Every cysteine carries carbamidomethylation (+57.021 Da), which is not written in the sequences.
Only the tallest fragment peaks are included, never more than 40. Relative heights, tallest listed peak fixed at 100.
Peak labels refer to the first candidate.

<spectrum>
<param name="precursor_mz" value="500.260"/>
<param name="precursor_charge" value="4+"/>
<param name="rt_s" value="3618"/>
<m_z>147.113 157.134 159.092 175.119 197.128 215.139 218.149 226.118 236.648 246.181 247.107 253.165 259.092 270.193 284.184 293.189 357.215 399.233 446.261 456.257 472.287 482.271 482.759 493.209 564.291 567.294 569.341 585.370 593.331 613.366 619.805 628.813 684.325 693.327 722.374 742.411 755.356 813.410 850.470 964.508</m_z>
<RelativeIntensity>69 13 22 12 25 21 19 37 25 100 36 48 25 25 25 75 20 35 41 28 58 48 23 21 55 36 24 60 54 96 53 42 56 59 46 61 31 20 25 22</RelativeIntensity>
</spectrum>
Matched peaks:
- y1+, 147.113
- internal TL-H2O, 197.128
- internal TL, 215.139
- y2+, 246.181
- b2-NH3+, 253.165
- internal EE, 259.092
- b2+, 270.193
- y3-H2O+, 357.215
- b3+, 399.233
- y4+, 446.261
- b4-H2O+, 482.271
- y8++, 482.759
- y9++, 564.291
- a5+, 585.370
- y5+, 593.331
- b5+, 613.366
- y10-H2O++, 619.805
- y10++, 628.813
- y11-H2O++, 684.325
- y11++, 693.327
- y6+, 722.374
- b6+, 742.411
- y7+, 850.470
- y8+, 964.508
Suggested sequence: LRETLEEYNKEFAEVK
Confidence: very strong, 99%
Mods: none | Chemical formula: C89H140N22O30 | Monoisotopic mass: 1997.0106 Da | Organism: Homo sapiens | Precursor neutral mass: 1997.011 Da | Residues whose order the peaks leave open: L1-R2, T4-L5, A13-E14

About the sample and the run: Species: Homo sapiens. The sample: strain: LoVo. Cleaved with trypsin. MS2 fragmentation method: HCD.